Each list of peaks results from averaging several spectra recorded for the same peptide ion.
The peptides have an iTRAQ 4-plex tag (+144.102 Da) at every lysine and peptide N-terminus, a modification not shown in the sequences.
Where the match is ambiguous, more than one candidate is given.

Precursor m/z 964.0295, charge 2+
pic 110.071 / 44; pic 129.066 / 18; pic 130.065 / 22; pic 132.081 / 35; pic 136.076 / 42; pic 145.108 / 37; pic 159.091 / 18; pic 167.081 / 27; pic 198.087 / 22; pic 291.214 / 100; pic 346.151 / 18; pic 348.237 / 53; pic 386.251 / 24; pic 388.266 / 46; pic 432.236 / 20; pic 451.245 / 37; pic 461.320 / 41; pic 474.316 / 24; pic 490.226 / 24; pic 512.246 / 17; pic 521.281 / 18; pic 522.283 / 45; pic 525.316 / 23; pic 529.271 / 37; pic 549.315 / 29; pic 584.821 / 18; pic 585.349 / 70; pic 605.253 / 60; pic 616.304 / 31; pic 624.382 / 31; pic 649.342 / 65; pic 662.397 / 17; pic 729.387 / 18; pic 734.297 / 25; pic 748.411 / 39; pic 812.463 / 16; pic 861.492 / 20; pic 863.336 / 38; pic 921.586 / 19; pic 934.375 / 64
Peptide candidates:
#1 IQAQFGPLAQLSPQER (90%)
Molecular formula: C83[13C]3H139N24[15N]O25
Monoisotopic mass: 1926.0445 Da
Share of listed intensity explained: 17%
Order taken from the database: I1-Q2, A3-Q4, F5-Q10, P13-R16
Fragment annotation:
ion	m/z
tag ion	145.11
b2	386.25
y4-NH3	512.25
y4	529.27
b4	585.35
y5	616.30
y6	729.39

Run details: This one is from Plasmodium falciparum. The fragmentation method was HCD.